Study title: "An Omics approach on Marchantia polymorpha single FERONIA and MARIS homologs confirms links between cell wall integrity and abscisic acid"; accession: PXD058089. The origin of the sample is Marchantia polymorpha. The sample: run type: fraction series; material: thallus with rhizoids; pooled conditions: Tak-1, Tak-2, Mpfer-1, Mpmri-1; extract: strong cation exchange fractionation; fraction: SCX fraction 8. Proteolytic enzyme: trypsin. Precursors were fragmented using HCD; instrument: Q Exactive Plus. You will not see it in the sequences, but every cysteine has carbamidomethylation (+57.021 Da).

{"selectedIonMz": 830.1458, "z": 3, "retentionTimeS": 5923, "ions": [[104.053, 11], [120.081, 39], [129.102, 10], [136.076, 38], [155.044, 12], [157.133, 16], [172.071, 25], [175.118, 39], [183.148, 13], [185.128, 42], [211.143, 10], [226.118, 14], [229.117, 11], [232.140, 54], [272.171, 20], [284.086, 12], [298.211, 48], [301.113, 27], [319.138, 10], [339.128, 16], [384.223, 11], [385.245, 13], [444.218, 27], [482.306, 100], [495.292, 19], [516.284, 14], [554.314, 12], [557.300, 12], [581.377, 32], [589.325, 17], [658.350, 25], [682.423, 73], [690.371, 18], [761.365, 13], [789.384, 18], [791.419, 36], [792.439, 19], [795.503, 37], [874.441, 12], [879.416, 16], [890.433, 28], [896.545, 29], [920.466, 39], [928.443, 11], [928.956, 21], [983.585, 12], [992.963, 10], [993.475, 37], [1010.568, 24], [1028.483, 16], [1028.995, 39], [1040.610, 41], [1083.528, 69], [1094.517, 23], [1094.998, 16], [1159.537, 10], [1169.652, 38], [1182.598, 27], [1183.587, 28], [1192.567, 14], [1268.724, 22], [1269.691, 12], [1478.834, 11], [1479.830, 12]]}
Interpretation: ALLMSPLGLNPLVEGSTLTVPLPR
Estimated confidence: high
Modifications: none
Error: +0.8 ppm
Taxon: Marchantia polymorpha
Precursor neutral mass: 2487.416 Da
Fragment ions:
y(4): 482.306
y(6): 682.423
b(3): 298.211
b(2): 185.128
y(10): 1040.610
y(1): 175.118
y(11): 1169.652
y(7): 795.503
y(5): 581.377
b(10): 1010.568
y(12): 1268.724
y(2): 272.171
internal PLGLN: 495.292
a(2): 157.133
b(5): 516.284
y(9): 983.585
immonium M: 104.053
Probable second peptide in the scan: VSSTETGVIFGNIVYETTSVLDR [z=3] - y(5) 589.325, b(8) 761.365, y(7) 791.419, y(8) 920.466, y(9) 1083.528, y(10) 1182.598